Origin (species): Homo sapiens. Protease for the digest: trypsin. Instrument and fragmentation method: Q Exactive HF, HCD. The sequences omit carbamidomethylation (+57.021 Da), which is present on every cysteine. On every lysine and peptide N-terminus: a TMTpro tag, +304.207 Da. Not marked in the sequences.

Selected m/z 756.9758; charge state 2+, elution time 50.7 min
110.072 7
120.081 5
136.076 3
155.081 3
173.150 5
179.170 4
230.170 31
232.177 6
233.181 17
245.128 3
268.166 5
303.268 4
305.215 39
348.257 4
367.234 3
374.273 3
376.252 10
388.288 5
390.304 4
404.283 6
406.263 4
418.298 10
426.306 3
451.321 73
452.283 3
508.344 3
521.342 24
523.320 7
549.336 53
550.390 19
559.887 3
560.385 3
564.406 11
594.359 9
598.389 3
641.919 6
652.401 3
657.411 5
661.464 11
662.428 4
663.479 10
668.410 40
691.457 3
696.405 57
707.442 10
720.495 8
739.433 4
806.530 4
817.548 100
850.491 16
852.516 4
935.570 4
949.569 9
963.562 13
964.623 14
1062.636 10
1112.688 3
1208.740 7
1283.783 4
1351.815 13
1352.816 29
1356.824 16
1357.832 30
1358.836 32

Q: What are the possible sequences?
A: PFFPGLVK, 99%

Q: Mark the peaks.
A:
120.08	Imm-F
155.08	PG internal
245.13	FP internal
268.17	PGL internal
305.22	tag ion
367.23	PGLV internal
374.27	a1
451.32	y1
521.34	a2
549.34	b2
550.39	y2
663.48	y3
668.41	a3
696.41	b3
720.50	y4
817.55	y5
935.57	a6
963.56	b6
964.62	y6
1062.64	b7

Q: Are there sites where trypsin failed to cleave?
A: Zero missed sites.

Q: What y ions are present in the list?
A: y1, y2, y3, y4, y5 and y6.